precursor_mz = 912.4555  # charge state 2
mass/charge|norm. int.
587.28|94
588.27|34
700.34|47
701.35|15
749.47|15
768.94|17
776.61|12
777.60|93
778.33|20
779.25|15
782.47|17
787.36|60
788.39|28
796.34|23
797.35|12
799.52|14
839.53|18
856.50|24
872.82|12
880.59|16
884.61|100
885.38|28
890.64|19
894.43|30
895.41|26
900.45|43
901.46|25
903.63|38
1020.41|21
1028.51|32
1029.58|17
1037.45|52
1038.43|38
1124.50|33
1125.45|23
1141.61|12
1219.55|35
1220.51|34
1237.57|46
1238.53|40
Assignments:
mz,ion
587.28,y5
700.34,y6
787.36,y7
900.45,y8
1028.51,y9
1141.61,y10
796.34,b6
1037.45,b8
1124.50,b9
1237.57,b10
778.33,b6-18
1020.41,b8-17
1219.55,b10-18
903.63,precursor-18(2+)
588.27,y5 isotope
701.35,y6 isotope
788.39,y7 isotope
797.35,b6 isotope
901.46,y8 isotope
1029.58,y9 isotope
1038.43,b8 isotope
1125.45,b9 isotope
1220.51,b10-18 isotope
1238.53,b10 isotope
Likeliest peptide: YENEFLQLSLPTQLE (good, 90%)
Mass error: -1.3 ppm | Share of listed intensity explained: 64% | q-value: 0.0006 | Measured neutral mass: 1822.896 Da | Termini: one end was not made by the enzyme

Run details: Experimental condition: run type: standard; material: synthetic tryptic peptide pool. For these measurements the instrument was Orbitrap Fusion ETD and fragmentation was done by CID. Fragments were measured at unit resolution, so match them within 0.5 m/z. Source: synthetic peptides.